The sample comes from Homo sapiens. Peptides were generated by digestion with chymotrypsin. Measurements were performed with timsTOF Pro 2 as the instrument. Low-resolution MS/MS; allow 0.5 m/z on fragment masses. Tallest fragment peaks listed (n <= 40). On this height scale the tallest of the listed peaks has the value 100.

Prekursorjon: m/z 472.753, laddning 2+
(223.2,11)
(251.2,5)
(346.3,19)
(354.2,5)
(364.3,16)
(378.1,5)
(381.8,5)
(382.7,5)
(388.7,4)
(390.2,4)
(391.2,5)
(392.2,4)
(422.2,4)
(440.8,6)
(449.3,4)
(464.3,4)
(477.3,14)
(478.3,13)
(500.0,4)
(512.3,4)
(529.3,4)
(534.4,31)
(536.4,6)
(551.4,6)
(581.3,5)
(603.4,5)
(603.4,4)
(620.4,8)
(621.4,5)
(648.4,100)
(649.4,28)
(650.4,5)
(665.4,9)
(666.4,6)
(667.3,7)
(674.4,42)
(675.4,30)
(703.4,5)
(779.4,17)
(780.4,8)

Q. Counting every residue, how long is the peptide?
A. Number of residues: 8.

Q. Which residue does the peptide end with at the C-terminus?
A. Residue: phenylalanine (F).

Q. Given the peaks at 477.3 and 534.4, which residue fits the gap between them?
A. Delta = 57.1; match: glycine (G) (residue mass 57.0).

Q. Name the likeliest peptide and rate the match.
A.
1) HIIIGNMF, probability 99%

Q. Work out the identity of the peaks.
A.
mz,ion
581.3,y5
251.2,b2
364.3,b3
477.3,b4
534.4,b5
648.4,b6
779.4,b7
346.3,b3-H2O
223.2,a2
449.3,a4
620.4,a6
649.4,b6 M+1
780.4,b7 M+1

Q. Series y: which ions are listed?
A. y5.